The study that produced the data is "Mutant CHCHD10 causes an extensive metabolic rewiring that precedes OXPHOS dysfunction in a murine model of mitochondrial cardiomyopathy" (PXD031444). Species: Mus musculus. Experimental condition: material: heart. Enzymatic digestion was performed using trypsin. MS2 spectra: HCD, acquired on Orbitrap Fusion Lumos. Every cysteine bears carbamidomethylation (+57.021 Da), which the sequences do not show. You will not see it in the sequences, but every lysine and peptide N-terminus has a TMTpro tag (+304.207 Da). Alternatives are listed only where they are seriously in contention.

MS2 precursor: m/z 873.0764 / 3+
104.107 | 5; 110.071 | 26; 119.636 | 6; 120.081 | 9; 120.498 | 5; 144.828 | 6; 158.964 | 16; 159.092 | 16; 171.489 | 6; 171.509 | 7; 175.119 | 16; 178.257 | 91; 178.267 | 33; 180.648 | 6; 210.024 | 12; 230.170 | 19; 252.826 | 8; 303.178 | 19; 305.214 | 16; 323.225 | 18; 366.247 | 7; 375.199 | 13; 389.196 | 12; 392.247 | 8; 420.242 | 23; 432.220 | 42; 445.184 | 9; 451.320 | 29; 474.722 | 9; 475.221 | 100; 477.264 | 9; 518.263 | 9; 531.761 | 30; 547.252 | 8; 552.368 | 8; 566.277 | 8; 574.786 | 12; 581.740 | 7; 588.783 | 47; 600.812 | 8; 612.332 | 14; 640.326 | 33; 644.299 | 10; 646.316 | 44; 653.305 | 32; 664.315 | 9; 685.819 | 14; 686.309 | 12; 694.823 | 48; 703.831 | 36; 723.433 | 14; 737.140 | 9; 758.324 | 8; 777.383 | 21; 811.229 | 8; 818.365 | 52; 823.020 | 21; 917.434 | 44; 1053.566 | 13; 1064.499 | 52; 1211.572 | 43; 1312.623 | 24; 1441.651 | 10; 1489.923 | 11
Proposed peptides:
1) N[+0.9840]GYHGDLNETFFVGDVDEGAR	0.99
PTMs: deamidation on N1
Cleavages seen: 17 of 20
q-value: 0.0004
Measured neutral mass: 2616.207 Da
Assignments:
175.12 → y1 +R
303.18 → y3 +GA
432.22 → y4 +E
547.25 → y5 +D
646.32 → y6 +V
818.37 → y8 +GD
917.43 → y9 +V
1064.50 → y10 +F
1211.57 → y11 +F
1312.62 → y12 +T
1441.65 → y13 +E
420.24 → b1 +N[+0.9840]
477.26 → b2 +G
640.33 → b3 +Y
777.38 → b4 +H
389.20 → b4²⁺
475.22 → b6²⁺ +GD
531.76 → b7²⁺ +L
588.78 → b8²⁺ +N
653.31 → b9²⁺ +E
703.83 → b10²⁺ +T
644.30 → b9-H2O²⁺
694.82 → b10-H2O²⁺
392.25 → a1
612.33 → a3
110.07 → immonium H
120.08 → immonium F
305.21 → intact tag